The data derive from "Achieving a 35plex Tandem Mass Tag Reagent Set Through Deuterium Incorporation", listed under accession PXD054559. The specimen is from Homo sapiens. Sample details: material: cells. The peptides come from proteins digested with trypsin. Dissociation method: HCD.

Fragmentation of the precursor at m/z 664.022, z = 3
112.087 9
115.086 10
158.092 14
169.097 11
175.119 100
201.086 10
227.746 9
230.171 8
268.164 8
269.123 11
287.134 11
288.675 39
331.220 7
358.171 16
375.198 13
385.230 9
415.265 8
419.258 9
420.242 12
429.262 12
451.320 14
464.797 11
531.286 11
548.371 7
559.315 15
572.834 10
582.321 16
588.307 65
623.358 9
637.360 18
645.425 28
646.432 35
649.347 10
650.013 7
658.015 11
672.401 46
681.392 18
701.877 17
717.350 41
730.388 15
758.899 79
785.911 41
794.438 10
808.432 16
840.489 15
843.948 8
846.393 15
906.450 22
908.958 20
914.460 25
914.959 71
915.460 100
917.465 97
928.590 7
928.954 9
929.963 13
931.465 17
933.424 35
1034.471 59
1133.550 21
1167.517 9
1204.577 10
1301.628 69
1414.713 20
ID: (tmtpro)-DRLPAVTSEEGGVAER
Assignment confidence: high, 99%
Modified residues: a TMTpro tag on the N-terminus
Calculated monoisotopic mass: 1989.0452 Da
Matched intensity: 59%
Taxon: Homo sapiens
Observed mass: 1989.044 Da
Order not fixed by the main ion series: none
Annotated peaks: imm. R-NH3 at 112.087 | y1-NH3 at 158.092 | int PA at 169.097 | y1 at 175.119 | int AE at 201.086 | int PAV at 268.164 | y2-NH3 at 287.134 | b2²⁺ at 288.675 | y3-NH3 at 358.171 | y3 at 375.198 | b4-NH3²⁺ at 385.230 | b1 at 420.242 | b5²⁺ at 429.262 | y5 at 531.286 | b2-NH3 at 559.315 | b8²⁺ at 572.834 | y6 at 588.307 | b9²⁺ at 637.360 | prec-H2O³⁺ at 658.015 | b3-NH3 at 672.401 | b10²⁺ at 701.877 | y7 at 717.350 | b11²⁺ at 730.388 | b12²⁺ at 758.899 | y15²⁺ at 785.911 | b13²⁺ at 808.432 | b5-NH3 at 840.489 | b14²⁺ at 843.948 | y8 at 846.393 | y9 at 933.424 | y10 at 1034.471 | y11 at 1133.550 | y12 at 1204.577 | y13 at 1301.628 | y14 at 1414.713